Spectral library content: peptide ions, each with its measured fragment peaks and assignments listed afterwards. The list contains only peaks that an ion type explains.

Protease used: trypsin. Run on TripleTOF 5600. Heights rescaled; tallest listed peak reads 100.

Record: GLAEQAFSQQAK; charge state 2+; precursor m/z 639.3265
120.081	19	F immonium
143.119	14	a2
171.113	24	b2
240.098	24	internal-EQ-H2O
242.148	33	b3
258.108	14	internal-EQ
347.168	14	internal-QAF
457.245	23	y4-NH3
554.282	30	y10 2+
561.297	62	y5
570.284	29	b6
708.363	100	y6
779.396	75	y7
890.451	10	y8-NH3
907.461	57	y8
1018.502	10	y9-H2O
1036.514	48	y9
1090.514	10	y10-NH3
1107.544	29	y10
Assignment confidence: near certain

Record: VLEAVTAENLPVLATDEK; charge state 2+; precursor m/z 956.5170
213.160	6	b2
342.199	9	b3
391.181	7	y3
413.232	10	b4
492.230	10	y4
563.265	10	y5
676.354	15	y6
684.392	3	b7
813.440	6	b8
872.460	31	y8
927.490	7	b9
948.021	9	precursor-NH3 2+
985.538	13	y9
1022.564	5	b10-H2O
1040.567	13	b10
1099.584	16	y10
1236.663	5	b12
1299.691	13	y12
1383.698	4	y13-NH3
1400.755	16	y13
1420.817	4	b14
1482.790	2	y14-NH3
1499.765	7	y14
1570.856	5	y15
1912.025	100	precursor
Assignment confidence: near certain